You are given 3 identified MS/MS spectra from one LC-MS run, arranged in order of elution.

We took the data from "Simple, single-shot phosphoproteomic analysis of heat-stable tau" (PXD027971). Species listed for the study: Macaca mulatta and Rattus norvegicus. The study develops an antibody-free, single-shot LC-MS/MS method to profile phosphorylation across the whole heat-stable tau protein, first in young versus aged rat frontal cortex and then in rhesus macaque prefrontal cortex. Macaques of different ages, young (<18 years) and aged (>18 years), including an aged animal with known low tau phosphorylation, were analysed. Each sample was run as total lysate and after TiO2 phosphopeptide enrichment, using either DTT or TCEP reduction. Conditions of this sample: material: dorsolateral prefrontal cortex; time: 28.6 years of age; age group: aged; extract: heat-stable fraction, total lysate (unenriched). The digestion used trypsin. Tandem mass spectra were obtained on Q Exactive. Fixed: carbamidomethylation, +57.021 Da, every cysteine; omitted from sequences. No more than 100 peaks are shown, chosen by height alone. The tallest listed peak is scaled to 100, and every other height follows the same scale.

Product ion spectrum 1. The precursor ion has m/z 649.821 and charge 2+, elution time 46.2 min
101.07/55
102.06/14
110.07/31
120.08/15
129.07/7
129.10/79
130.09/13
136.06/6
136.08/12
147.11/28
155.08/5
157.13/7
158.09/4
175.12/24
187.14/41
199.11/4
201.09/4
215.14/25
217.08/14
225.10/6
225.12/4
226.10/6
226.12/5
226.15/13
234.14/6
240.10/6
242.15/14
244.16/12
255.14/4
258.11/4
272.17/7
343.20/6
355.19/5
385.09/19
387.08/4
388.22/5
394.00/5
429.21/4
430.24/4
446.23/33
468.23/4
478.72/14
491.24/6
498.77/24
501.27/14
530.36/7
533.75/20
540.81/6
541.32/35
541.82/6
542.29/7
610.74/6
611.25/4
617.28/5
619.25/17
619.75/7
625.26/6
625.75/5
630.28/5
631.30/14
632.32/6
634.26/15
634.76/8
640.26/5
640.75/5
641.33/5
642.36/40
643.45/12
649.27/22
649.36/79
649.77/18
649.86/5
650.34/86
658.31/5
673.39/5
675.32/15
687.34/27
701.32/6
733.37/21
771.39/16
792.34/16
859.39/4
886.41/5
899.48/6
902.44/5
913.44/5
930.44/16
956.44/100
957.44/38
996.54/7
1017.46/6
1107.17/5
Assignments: 956.44 [b10], 101.07 [Imm-Q], 187.14 [a2], 957.44 [b10+i], 687.34 [y7], 215.14 [b2], 175.12 [y1], 533.75 [y11-H2O(2+)], 501.27 [y5], 478.72 [y10(2+)], 102.06 [Imm-E], 272.17 [y2], 240.10 [internal-GEA-H2O], 343.20 [b3], 255.14 [y2-NH3], 158.09 [y1-NH3], 859.39 [y9], 430.24 [y4], 258.11 [internal-GEA]
What it could be: {"TLQPGDGEASAPR": "99%"}
Residues whose order the peaks leave open: T1-L2, G5-D6, G7-E8

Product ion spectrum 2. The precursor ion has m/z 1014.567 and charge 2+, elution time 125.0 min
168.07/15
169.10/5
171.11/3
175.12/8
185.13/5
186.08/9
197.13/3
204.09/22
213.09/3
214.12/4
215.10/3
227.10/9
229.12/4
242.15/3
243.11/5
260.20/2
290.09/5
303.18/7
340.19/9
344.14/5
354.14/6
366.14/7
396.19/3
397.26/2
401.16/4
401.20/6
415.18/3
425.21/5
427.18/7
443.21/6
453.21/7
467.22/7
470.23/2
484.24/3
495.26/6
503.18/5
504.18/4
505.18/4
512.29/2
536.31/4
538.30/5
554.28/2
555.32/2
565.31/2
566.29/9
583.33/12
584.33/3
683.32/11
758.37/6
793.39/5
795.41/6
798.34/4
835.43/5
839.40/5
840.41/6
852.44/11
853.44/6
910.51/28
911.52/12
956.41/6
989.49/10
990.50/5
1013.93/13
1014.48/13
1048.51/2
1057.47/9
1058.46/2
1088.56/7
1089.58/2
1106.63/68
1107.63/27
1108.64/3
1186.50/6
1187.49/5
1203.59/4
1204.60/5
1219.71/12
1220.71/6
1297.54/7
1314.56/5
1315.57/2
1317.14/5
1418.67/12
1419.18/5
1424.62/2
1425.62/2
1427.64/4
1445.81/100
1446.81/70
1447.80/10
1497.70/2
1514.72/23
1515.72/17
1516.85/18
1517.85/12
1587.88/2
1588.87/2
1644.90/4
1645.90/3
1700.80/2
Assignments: 1445.81 [y15], 1446.81 [y15+i], 1106.63 [y12], 910.51 [y10], 1107.63 [y12+i], 1516.85 [y16], 583.33 [b7], 1517.85 [y16+i], 1219.71 [y13], 911.52 [y10+i], 340.19 [internal-PEL], 227.10 [internal-PE], 566.29 [b7-NH3], 175.12 [y1], 303.18 [y3], 495.26 [b6-NH3], 1220.71 [y13+i], 169.10 [internal-AP], 243.11 [internal-NGA], 214.12 [internal-VN], 536.31 [internal-PELPV], 1644.90 [y18], 584.33 [b7+i], 171.11 [b2], 1108.64 [y12+2i], 1645.90 [y18+i], 197.13 [internal-PV], 1587.88 [y17], 565.31 [b7-H2O], 555.32 [a7], 512.29 [b6], 1588.87 [y17+i]
What it could be: {"GIVNGAAPELPVPTGGPVVGAR": "99%"}
Taxon: Macaca mulatta; Residues whose order the peaks leave open: G1-I2, V3-N4, P8-E9, P11-V12, P13-V19, G20-A21
Probably mixed in: AITDLSLQETSADEMTFR, charge 2, m/z 1014.48; its peaks: 185.13 [b2], 401.20 [b4], 554.28 [y4], 683.32 [y5], 798.34 [y6], 956.41 [y8], 1057.47 [y9], 1186.50 [y10], 1314.56 [y11], 1427.64 [y12]

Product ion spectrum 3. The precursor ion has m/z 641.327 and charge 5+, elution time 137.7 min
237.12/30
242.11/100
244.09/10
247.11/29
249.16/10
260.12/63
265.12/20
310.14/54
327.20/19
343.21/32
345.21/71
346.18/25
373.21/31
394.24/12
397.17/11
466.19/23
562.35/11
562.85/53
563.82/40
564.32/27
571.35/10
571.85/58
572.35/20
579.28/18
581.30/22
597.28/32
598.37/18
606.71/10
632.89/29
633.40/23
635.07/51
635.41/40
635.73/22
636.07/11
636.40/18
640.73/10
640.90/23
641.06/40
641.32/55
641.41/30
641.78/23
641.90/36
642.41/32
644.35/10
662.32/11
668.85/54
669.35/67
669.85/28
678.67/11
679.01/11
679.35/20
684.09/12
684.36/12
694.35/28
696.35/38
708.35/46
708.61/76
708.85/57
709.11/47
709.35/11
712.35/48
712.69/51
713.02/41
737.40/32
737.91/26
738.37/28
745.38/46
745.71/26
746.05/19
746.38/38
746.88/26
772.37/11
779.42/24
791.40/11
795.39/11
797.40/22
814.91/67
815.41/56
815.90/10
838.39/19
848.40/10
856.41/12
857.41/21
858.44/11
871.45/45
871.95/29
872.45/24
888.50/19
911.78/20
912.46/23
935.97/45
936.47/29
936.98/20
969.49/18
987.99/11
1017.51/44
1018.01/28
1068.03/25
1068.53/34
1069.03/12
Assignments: 242.11 [b3-H2O], 345.21 [a4], 814.91 [y14(2+)], 260.12 [b3], 815.41 [y14(2+)+i], 310.14 [internal-PPD], 712.69 [y18(3+)+i], 712.35 [y18(3+)], 745.38 [y19(3+)], 871.45 [y15(2+)], 935.97 [y16(2+)], 1017.51 [y17(2+)], 713.02 [y18(3+)+2i], 746.38 [y19(3+)+3i], 1068.53 [y18(2+)+i], 597.28 [internal-PPDSSL], 373.21 [b4], 936.47 [y16(2+)+i], 871.95 [y15(2+)+i], 694.35 [y12-NH3(2+)], 1018.01 [y17(2+)+i], 745.71 [y19(3+)+i], 1068.03 [y18(2+)], 872.45 [y15(2+)+2i], 581.30 [y15(3+)], 679.35 [y17(3+)+2i], 911.78 [y24(3+)], 936.98 [y16(2+)+2i], 838.39 [b9-H2O], 746.05 [y19(3+)+2i], 969.49 [b10], 1069.03 [y18(2+)+2i], 856.41 [b9], 679.01 [y17(3+)+i], 397.17 [internal-PPDS], 678.67 [y17(3+)]
What it could be: {"TTGIPPDSSLVTYELHSRPEQDKFSQAAK": "90%"}
Residues whose order the peaks leave open: T1-G3, P6-S9, H16-K29